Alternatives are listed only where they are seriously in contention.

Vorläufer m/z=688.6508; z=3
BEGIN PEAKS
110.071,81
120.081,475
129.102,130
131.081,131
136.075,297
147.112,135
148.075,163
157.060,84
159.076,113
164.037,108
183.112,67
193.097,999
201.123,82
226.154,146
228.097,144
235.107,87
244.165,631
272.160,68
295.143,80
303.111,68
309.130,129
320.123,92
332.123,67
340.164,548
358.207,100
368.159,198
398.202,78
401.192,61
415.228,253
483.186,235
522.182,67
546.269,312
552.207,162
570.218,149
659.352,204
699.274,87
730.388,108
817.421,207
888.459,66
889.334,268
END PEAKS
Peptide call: (cam)-YFDSFGDLSSASAIMGNPK 75%
Observed mass: 2062.931 Da
Peaks accounted for:
| m/z | ion |
|---|---|
| 120.081 | Imm-F |
| 129.102 | y1-H2O |
| 131.081 | internal-SA-CO |
| 136.075 | Imm-Y |
| 147.112 | y1 |
| 159.076 | internal-SA |
| 183.112 | internal-LS-H2O |
| 193.097 | a1 |
| 201.123 | internal-LS |
| 226.154 | y2-H2O |
| 235.107 | internal-SF |
| 244.165 | y2 |
| 272.160 | internal-SAI |
| 303.111 | internal-MGN |
| 320.123 | internal-FGD |
| 340.164 | a2 |
| 358.207 | y3 |
| 368.159 | b2 |
| 398.202 | y4-NH3 |
| 415.228 | y4 |
| 483.186 | b3 |
| 546.269 | y5 |
| 552.207 | b4-H2O |
| 570.218 | b4 |
| 659.352 | y6 |
| 699.274 | b5-H2O |
| 730.388 | y7 |
| 817.421 | y8 |
| 888.459 | y9 |
| 889.334 | b7 |

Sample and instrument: In terms of species, the sample is from Rattus norvegicus. Experimental condition: method: nanoLC-MS/MS, data-dependent acquisition, label-free. Enzymatic digestion was performed using trypsin.